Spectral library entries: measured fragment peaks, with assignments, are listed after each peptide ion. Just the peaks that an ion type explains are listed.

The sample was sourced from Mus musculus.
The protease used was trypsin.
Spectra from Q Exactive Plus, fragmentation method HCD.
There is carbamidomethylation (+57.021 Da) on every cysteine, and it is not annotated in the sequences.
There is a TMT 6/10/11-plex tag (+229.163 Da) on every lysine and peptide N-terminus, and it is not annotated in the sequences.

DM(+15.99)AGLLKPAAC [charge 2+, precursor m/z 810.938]
BEGIN PEAKS
179.047 6 (y1)
230.169 62 (cleaved tag)
240.133 5 (int. PAA)
250.084 8 (y2)
317.200 22 (a1)
345.195 30 (b1)
418.173 16 (y4)
428.232 8 (b2-CH4SO)
492.230 3 (b2)
499.269 5 (b3-CH4SO)
556.290 8 (b4-CH4SO)
602.359 14 (b7++)
641.450 3 (int. GLLK)
669.373 16 (b5-CH4SO)
686.401 5 (b9++)
721.922 4 (b10++)
722.421 4 (b10++ isotope)
733.371 5 (b5)
775.427 10 (y5)
778.943 100 (parent-CH4SO++)
782.457 11 (b6-CH4SO)
846.454 3 (b6)
888.512 4 (y6)
1058.618 3 (y8)
1129.652 4 (y9)
1139.714 4 (b7-CH4SO)
END PEAKS
Reliability: 99%